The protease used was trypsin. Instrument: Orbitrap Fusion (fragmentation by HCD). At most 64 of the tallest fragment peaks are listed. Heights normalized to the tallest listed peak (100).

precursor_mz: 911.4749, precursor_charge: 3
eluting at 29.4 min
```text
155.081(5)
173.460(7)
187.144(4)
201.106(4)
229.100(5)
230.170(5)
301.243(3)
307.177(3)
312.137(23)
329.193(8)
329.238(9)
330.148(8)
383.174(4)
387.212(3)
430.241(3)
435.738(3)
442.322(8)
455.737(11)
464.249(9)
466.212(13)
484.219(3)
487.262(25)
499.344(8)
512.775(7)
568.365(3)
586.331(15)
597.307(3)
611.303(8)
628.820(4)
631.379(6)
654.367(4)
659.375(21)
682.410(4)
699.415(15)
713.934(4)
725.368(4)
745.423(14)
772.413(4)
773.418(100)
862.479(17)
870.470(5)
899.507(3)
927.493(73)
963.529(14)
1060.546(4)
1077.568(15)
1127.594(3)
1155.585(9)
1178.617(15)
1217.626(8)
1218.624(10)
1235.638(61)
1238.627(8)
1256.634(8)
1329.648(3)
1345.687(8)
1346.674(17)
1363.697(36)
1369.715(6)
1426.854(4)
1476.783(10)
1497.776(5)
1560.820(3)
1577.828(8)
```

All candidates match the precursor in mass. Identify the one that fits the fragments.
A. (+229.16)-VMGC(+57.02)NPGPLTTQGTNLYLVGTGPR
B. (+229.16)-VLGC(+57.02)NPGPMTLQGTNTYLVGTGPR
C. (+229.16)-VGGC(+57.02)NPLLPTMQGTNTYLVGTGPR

B, (+229.16)-VLGC(+57.02)NPGPMTLQGTNTYLVGTGPR. Per candidate, the matched b and y ions number 11 for A, 24 for B and 15 for C.

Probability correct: 99%
Peak labels: y(3)+ at 329.193 | y(4)+ at 430.241 | y(5)+ at 487.262 | y(6)+ at 586.331 | y(7)+ at 699.415 | y(8)+ at 862.479 | y(9)+ at 963.529 | y(10)+ at 1077.568 | y(11)+ at 1178.617 | y(12)+ at 1235.638 | y(13)+ at 1363.697 | y(14)+ at 1476.783 | y(15)+ at 1577.828 | b(1)+ at 329.238 | b(2)+ at 442.322 | b(3)+ at 499.344 | b(4)+ at 659.375 | b(5)+ at 773.418 | b(6)+ at 870.470 | b(7)+ at 927.493 | b(9)+ at 1155.585 | b(10)+ at 1256.634 | b(11)+ at 1369.715 | b(12)+ at 1497.776 | y(10)-NH3+ at 1060.546 | y(12)-H2O+ at 1217.626 | y(13)-H2O+ at 1345.687 | y(13)-NH3+ at 1346.674 | b(10)-H2O+ at 1238.627 | a(1)+ at 301.243 | a(4)+ at 631.379 | a(5)+ at 745.423 | a(9)+ at 1127.594 | internal-PG at 155.081 | internal-PM-CO at 201.106 | internal-PM at 229.100 | internal-PMT-H2O at 312.137 | internal-PMT at 330.148 | internal-PGPM at 383.174 | internal-PGPMT at 484.219 | internal-PGPMTL at 597.307 | tag ion at 230.170 | y(12)-H2O+ 13C at 1218.624